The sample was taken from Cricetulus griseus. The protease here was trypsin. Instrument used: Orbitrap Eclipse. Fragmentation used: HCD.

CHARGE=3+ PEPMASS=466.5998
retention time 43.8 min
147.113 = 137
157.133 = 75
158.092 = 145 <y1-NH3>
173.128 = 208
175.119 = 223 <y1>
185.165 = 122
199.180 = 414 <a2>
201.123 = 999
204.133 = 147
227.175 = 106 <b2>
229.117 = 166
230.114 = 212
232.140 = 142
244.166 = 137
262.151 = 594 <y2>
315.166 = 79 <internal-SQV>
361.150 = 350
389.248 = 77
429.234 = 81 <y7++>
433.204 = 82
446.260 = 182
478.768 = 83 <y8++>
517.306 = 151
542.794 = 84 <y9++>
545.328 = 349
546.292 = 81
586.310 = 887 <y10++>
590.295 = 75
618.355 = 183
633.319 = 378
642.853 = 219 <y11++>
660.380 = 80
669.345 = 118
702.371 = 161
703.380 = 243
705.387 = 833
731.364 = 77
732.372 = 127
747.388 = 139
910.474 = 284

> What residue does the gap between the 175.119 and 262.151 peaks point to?
Observed difference: 87.032. Matching residue: serine (S). Residue mass: 87.032.

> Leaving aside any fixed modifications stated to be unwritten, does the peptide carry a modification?
No.

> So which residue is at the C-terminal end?
It is arginine (R).

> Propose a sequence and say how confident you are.
LLSQVVRPQDSR
ID confidence: 99%
Runners-up: -

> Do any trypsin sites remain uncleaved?
None.

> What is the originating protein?
Zinc finger CCCH domain-containing protein 13 isoform X1 (Zc3h13, A0A8C2M6R7), residues 938 to 949; it is shared, with other genes numbering 1.

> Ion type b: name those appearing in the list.
b2.